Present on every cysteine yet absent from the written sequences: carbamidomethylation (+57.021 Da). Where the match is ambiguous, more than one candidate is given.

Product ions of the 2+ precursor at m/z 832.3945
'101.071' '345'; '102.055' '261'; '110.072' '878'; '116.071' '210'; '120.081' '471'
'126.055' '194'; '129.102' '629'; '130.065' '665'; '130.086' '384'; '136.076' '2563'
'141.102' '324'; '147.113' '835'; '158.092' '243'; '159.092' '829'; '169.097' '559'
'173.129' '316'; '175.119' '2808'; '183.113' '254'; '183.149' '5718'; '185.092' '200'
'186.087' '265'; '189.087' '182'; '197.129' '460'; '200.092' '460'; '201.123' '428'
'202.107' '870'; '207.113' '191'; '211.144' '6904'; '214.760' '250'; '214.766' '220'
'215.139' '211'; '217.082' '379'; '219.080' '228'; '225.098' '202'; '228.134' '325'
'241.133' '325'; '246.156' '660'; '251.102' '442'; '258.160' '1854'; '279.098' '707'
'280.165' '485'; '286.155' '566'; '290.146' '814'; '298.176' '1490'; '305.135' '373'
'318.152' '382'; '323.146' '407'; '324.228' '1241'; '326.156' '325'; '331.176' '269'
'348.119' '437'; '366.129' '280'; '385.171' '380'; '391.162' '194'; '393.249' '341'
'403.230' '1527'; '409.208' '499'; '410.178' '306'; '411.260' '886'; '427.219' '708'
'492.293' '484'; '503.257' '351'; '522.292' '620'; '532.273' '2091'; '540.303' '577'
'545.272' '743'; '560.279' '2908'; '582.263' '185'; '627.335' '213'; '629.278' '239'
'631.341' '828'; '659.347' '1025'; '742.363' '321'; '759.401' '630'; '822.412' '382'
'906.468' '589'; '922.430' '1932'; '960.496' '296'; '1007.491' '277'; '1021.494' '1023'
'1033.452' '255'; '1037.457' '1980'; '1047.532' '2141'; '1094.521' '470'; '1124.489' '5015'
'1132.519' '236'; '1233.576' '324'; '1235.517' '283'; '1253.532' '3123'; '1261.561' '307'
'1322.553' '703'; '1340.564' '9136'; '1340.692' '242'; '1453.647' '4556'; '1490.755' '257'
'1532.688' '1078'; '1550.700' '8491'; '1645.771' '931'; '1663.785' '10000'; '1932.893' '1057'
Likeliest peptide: LPLSESDM[+31.9898]QVELDR
Confidence: highly likely
Mods: dioxidation on M8
Calculated mass: 1662.7771 Da
Matched intensity: 70%
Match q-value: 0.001
Neutral mass: 1662.774 Da
Identified fragments:
imm(Q)	101.071
imm(E)	102.055
y1-17	158.092
internal LS-28	173.129
y1	175.119
internal LS-18	183.113
a2	183.149
internal SE-28	189.087
internal LS	201.123
b2	211.144
internal SE	217.082
internal QV	228.134
internal PLS-18	280.165
y2	290.146
internal PLS	298.176
b3	324.228
internal M[+31.9898]QV	391.162
b4-18	393.249
y3	403.230
b4	411.260
internal PLSE	427.219
b5-18	522.292
y4	532.273
b5	540.303
b6	627.335
internal PLSESD	629.278
y5	631.341
b7	742.363
y6	759.401
y7	922.430
b9	1033.452
y8	1037.457
y9	1124.489
b10	1132.519
y10-18	1235.517
y10	1253.532
b11	1261.561
y11-18	1322.553
y11	1340.564
y12	1453.647
y13-18	1532.688
y13	1550.700
prec	1663.785

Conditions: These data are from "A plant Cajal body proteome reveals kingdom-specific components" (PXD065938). The biological material was derived from Nicotiana benthamiana. The study isolates plant Cajal bodies from Nicotiana benthamiana leaves by fluorescence-activated nuclei and particle sorting of coilin-GFP-labelled particles and profiles them by label-free proteomics against nuclear input and negative-control samples. TurboID proximity labelling with Cajal body proteins as baits, against free TurboID, complements the isolated proteome. The deposited runs are search-engine peak list partitions, each pooling spectra from all samples of one experiment. Protease used: trypsin. Fragment m/z values are singly charged equivalents where a charge could be assigned, and as recorded otherwise.